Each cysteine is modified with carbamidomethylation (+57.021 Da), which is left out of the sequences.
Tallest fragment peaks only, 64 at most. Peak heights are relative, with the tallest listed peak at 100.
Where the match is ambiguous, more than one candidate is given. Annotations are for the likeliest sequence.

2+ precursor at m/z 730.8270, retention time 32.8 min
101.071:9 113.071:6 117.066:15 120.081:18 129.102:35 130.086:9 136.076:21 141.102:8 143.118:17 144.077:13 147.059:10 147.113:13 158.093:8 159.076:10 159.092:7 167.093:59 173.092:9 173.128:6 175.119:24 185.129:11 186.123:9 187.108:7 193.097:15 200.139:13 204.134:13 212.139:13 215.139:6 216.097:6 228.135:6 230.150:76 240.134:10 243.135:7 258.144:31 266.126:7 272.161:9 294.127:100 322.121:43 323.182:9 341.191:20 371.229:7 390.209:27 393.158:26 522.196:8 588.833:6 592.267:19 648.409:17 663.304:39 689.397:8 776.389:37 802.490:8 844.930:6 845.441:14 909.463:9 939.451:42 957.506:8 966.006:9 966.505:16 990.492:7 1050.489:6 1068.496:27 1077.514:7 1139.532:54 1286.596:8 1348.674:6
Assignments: 101.071 imm. Q; 120.081 imm. F; 136.076 imm. Y; 147.059 a1; 158.093 y1-NH3; 159.076 internal AS; 175.119 y1; 185.129 internal LA; 216.097 internal SQ; 272.161 internal LAS; 294.127 a2; 322.121 b2; 390.209 y3; 393.158 b3; 522.196 b4; 592.267 y5; 663.304 y6; 776.389 y7; 939.451 y8; 1050.489 y9-H2O; 1068.496 y9; 1139.532 y10; 1286.596 y11
Leading candidate: [+43.0058]-MFAEYLASDSQR, probability 85%
Modifications: carbamylation on the N-terminus
Precursor error: -0.5 ppm
Intensity explained: 50%
Cleavages seen: 9 of 11
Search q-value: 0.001
Protein's organism: Equus caballus
Measured neutral mass: 1459.639 Da
Order taken from the database: S8-D9, S10-Q11

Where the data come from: The sample under study is from Equus caballus. The study examines how the proteome and transcriptome of the equine embryo change during maternal recognition of pregnancy. Embryos were collected by uterine flushing from mares on days 10 to 13 after ovulation, and proteins were compared mainly between small (≤5 mm) and large (≥7 mm) embryos. Experimental condition: material: embryo (conceptus). Proteolysis: trypsin. Data were collected with HCD fragmentation on Q Exactive HF.